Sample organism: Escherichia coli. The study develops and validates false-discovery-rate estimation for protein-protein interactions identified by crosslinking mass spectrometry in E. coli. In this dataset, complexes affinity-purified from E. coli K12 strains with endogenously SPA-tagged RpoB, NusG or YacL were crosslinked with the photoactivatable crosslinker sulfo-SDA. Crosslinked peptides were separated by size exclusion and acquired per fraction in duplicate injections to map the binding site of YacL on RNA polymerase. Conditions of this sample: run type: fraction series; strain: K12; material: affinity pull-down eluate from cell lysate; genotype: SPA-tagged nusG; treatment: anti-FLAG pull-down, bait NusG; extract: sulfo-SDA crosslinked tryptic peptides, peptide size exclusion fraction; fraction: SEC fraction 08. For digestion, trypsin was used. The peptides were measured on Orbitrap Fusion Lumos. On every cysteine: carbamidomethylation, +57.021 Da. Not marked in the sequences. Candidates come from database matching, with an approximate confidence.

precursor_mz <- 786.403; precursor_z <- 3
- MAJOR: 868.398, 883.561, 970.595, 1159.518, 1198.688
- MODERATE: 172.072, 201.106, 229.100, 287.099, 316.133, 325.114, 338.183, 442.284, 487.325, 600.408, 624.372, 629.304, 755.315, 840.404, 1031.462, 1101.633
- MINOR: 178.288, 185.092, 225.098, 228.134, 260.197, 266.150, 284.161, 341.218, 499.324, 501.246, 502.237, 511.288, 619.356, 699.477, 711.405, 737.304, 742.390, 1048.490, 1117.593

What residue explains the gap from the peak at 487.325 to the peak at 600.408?
The residue matching the gap of 113.083 is leucine or isoleucine (L/I), residue mass 113.084.

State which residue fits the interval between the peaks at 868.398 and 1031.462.
The observed gap, 163.064, agrees with the residue mass of tyrosine (Y), 163.063.

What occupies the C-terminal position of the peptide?
K (lysine).

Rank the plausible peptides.
- GNDMISHLYQPMSPSVLNLIK 99%

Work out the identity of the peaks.
y(2)+ 260.20 | y(4)+ 487.33 | y(5)+ 600.41 | y(6)+ 699.48 | y(8)+ 883.56 | y(8)++ 442.28 | y(9)+ 970.60 | y(10)+ 1101.63 | y(11)+ 1198.69 | b(2)+ 172.07 | b(3)+ 287.10 | b(7)+ 755.32 | b(8)+ 868.40 | b(9)+ 1031.46 | b(10)+ 1159.52 | b(7)-H2O+ 737.30 | a(8)+ 840.40 | int. SP 185.09 | int. PM-CO 201.11 | int. SH 225.10 | int. LN 228.13 | int. PM 229.10 | int. PSV-H2O 266.15 | int. PSV 284.16 | int. PMS 316.13 | int. ISH 338.18 | int. LNL 341.22 | int. SHLY 501.25 | int. PSVLN 511.29 | int. PSVLNL 624.37